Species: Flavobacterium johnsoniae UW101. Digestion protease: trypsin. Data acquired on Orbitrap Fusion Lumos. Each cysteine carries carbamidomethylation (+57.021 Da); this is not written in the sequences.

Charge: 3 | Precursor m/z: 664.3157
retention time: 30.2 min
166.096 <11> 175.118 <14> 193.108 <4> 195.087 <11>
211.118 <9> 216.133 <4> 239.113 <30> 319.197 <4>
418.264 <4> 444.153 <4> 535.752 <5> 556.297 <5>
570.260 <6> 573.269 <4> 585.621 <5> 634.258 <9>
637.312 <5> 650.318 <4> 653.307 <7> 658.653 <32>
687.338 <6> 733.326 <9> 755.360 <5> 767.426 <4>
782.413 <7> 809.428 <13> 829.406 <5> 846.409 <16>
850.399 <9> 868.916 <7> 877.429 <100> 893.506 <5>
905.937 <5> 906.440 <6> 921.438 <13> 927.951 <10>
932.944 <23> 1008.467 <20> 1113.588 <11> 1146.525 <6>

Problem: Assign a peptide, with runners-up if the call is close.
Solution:
  M(+15.99)RSQDVLHSAYMPHFR: 0.99

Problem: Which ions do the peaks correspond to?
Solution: y1+ +R = 175.118; y4+ +PHF = 556.297; y5+ +M = 687.338; y6+ +Y = 850.399; y7+ +A = 921.438; y8+ +S = 1008.467; y9++ +H = 573.269; b5+ = 634.258; b6+ +V = 733.326; b7+ +L = 846.409; b9++ +HS = 535.752; b5-CH4SO+ = 570.260; b7-CH4SO+ = 782.413
Further peaks fit a co-eluting peptide: SKGYGASFLVATK [z=2] - b2+ = 216.133; y3+ = 319.197; y4+ = 418.264; y9+ = 893.506; y11+ = 1113.588